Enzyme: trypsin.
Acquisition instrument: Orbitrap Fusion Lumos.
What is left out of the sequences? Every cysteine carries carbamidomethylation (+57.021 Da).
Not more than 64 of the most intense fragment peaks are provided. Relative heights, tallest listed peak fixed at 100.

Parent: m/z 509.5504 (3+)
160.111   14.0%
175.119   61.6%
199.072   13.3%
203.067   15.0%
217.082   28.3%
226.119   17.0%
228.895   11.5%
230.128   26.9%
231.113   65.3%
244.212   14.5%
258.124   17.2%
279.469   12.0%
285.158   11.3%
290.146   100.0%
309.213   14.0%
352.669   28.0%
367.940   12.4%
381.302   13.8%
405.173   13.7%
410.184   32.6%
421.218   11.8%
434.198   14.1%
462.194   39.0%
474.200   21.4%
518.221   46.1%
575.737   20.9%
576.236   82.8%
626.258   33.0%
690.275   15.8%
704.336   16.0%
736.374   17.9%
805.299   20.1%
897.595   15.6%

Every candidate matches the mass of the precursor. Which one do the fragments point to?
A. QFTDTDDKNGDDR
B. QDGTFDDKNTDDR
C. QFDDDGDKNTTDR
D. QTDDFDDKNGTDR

A, sequence QFTDTDDKNGDDR.

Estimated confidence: 0.99
Fragment matches:
ion	m/z
y2	290.146
y5	576.236
y1	175.119
y9++	518.221
y4	462.194
y11++	626.258
y7++	410.184
TD internal	217.082
y6++	352.669
b4-H2O	474.200
y10++	575.737
b7-H2O	805.299
b2-H2O	258.124
y6	704.336
b6-H2O	690.275
y3	405.173
TD-H2O internal	199.072